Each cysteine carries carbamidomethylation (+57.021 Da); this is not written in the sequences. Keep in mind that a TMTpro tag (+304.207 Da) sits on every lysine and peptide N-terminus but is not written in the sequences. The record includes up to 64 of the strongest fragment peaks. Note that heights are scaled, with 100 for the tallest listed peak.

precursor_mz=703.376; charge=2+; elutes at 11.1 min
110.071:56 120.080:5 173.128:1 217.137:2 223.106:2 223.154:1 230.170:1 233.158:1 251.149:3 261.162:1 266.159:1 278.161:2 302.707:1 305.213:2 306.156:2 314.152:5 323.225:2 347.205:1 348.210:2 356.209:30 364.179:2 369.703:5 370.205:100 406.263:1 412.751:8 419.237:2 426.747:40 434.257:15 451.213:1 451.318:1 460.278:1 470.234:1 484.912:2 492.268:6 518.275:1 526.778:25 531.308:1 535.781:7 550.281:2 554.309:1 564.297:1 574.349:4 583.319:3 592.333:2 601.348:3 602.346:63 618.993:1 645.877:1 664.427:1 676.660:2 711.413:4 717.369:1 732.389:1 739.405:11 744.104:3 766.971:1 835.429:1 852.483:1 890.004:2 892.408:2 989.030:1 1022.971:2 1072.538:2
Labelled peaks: 110.071 = immonium H, 120.080 = immonium F, 223.106 = y2, 223.154 = int HL-CO, 251.149 = int HL, 261.162 = int LF, 305.213 = intact tag, 306.156 = int PAH, 406.263 = a1, 419.237 = int PAHL, 426.747 = b5^2, 434.257 = b1, 492.268 = b6^2, 526.778 = b7-H2O^2, 531.308 = b2, 535.781 = b7^2, 550.281 = int PAHLM, 574.349 = a3, 583.319 = b8-H2O^2, 592.333 = b8^2, 602.346 = b3, 711.413 = a4, 739.405 = b4, 852.483 = b5
Peptide matches:
#1 EPAHLMSLFG, probability 0.99
PTMs: only the fixed ones
Measured neutral mass: 1404.737 Da
Specificity: one end was not made by the enzyme
Order not fixed by the main ion series: F9-G10

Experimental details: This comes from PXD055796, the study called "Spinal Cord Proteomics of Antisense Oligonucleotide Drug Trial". Sample origin: Homo sapiens. The sample: run type: fraction series; material: spinal cord tissue; extract: high-pH reversed-phase peptide fraction; fraction: 05. Proteins were cut into peptides with trypsin. Peptides were fragmented with HCD and the spectra were recorded on Orbitrap Astral.